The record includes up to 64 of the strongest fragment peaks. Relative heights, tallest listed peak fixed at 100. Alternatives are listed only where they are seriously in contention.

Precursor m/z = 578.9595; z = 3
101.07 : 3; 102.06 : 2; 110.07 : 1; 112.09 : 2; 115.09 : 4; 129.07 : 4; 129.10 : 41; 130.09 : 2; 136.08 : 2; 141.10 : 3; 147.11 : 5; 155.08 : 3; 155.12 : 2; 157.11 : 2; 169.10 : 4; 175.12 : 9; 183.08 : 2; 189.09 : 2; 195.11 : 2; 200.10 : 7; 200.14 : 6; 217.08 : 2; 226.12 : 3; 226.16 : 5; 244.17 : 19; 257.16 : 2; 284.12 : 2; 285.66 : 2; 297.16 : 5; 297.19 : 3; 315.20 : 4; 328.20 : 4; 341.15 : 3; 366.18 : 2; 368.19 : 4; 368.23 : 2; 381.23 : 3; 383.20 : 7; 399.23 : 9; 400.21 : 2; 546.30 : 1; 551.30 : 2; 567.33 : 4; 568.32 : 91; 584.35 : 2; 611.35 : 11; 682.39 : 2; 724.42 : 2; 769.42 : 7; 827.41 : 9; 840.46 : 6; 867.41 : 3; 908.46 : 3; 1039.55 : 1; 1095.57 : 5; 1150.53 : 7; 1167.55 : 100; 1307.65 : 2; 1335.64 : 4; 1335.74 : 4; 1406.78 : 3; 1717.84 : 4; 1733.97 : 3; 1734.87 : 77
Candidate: RQERQEGPADPAPQR
Estimated probability: 0.90
Elemental formula: C70H115N27O25
Theoretical neutral mass: 1733.8557 Da
Mass error: +0.5 ppm
Share of listed intensity explained: 64%
Bonds covered: 5 of 14
From protein: ATP-dependent RNA helicase DDX54 (Ddx54, Q8K4L0)
Location: 609-623
Organism: Mus musculus
Order taken from the database: R1-R4, Q5-E6, G7-D10, P11-A12, P13-Q14
Peak annotations: b10 = 1167.55, y5 = 568.32, precursor = 1734.87, y1 = 175.12, b6 = 827.41, y3-NH3 = 383.20, b10-NH3 = 1150.53, APQ internal = 297.16, PA internal = 169.10, b12 = 1335.64, y9 = 908.46, b7-NH3 = 867.41, GP internal = 155.08, GPAD internal = 341.15, PA-CO internal = 141.10, PQ internal = 226.12, Q immonium = 101.07, E immonium = 102.06, y1-H2O = 157.11, b4++ = 285.66, a12 = 1307.65, EGP internal = 284.12, y5-NH3 = 551.30, R-NH3 immonium = 112.09

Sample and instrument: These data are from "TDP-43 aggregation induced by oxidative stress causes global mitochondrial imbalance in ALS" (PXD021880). Source species: Mus musculus. Digested with trypsin. Which instrument? Q Exactive HF. Processing: isotope clusters collapsed and converted to charge 1; other peaks left as measured.